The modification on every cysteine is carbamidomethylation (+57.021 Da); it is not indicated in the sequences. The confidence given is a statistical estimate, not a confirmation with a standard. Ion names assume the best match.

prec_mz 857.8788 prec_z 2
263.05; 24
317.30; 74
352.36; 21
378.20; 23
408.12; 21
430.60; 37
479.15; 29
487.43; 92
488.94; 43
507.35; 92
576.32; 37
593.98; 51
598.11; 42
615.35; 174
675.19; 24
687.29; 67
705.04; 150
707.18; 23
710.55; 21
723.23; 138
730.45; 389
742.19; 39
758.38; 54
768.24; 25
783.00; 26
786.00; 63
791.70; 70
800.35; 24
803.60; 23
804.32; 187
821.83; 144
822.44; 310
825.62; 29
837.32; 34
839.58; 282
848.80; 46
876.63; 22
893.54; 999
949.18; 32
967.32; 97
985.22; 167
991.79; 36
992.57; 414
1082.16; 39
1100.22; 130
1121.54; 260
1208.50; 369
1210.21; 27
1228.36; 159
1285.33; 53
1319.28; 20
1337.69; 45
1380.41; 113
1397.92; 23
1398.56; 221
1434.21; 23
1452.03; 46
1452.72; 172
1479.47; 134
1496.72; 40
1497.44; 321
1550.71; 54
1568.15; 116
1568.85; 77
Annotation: 893.54 y(8); 992.57 y(9); 730.45 y(7); 1208.50 y(11); 1497.44 b(13); 822.44 b(7); 1121.54 y(10); 1398.56 b(12); 804.32 b(7)-H2O; 615.35 y(6); 1452.72 y(13); 985.22 b(8); 1228.36 b(10); 705.04 b(6)-H2O; 723.23 b(6); 1479.47 b(13)-H2O; 1100.22 b(9); 1380.41 b(12)-H2O; 967.32 b(8)-H2O; 507.35 b(4); 487.43 y(5); 1568.85 b(14); 317.30 y(3); 1550.71 b(14)-H2O; 1285.33 b(11); 848.80 precursor-H2O^2+; 1337.69 y(12); 576.32 b(5)-H2O; 479.15 a(4); 800.35 y(14)^2+; 263.05 b(2); 378.20 b(3)
Top hit: DM(ox)DESEVYDQGLVAK 0.99
Modifications: oxidation on M2
Chemical formula: C71H111N17O30S
Monoisotopic mass: 1713.7403 Da
Precursor mass error: +1.6 ppm
Intensity explained: 78%
Backbone bonds with an ion: 14 of 14
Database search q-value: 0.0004
Species: Anaerotignum neopropionicum
Order not fixed by the main ion series: none

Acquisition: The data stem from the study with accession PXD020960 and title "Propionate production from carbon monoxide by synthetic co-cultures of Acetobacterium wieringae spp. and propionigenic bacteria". The study covers Acetobacterium wieringae and Anaerotignum neopropionicum DSM 3847. Experimental condition: strain: Acetobacterium wieringae strain JM + Anaerotignum neopropionicum DSM 3847; material: cell pellet; treatment: carbon monoxide with 20 mM acetate; medium: basal medium with 1 mM formate, 0.1 g/L yeast extract, 20 mM acetate, CO/N2/CO2 (50:30:20) headspace; time: day 4; extract: SDS lysate, in-gel trypsin digest; fraction: gel slice 2. Cleaved with trypsin. Run on LTQ Orbitrap, fragmented with CID. The fragment scans are low resolution (about ±0.5 m/z).